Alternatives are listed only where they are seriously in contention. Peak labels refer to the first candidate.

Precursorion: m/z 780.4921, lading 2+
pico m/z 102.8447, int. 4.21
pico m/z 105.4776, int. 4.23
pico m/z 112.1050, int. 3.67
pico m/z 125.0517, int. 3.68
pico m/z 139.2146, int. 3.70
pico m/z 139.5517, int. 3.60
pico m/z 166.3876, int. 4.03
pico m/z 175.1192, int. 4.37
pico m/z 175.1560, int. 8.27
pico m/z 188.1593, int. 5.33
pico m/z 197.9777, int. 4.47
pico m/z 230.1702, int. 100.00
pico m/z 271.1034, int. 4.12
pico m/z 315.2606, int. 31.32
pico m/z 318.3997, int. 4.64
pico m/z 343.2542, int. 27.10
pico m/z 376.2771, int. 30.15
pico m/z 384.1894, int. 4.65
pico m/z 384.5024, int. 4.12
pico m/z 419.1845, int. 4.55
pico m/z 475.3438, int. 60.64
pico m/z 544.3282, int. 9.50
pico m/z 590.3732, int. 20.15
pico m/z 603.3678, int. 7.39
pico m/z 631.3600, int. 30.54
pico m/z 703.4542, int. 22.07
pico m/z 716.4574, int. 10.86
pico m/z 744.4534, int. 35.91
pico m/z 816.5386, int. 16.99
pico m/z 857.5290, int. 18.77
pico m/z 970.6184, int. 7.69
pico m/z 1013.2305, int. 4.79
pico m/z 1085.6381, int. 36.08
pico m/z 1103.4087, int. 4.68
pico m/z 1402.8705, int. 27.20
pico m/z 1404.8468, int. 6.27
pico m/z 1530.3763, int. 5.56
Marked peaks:
230.1702  tag ion
315.2606  a1
343.2542  b1
376.2771  y1
475.3438  y2
544.3282  b3
590.3732  y3
603.3678  a4
631.3600  b4
703.4542  y4
816.5386  y5
857.5290  b6
970.6184  b7
1085.6381  b8
Shortlist: {"[TMT6plex]-ISNSLILDVK[TMT6plex]": 0.99}
Modifications: a TMT 6/10/11-plex tag on the N-terminus and a TMT 6/10/11-plex tag on K10
Intensity explained: 71%
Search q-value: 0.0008
Taxon: Homo sapiens
Observed mass: 1558.970 Da

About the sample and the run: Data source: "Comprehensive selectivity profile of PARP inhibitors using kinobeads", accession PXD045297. The sample material stems from Homo sapiens. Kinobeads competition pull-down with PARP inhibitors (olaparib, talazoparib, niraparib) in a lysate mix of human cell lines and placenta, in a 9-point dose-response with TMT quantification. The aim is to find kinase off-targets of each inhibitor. The proteins had been digested by trypsin.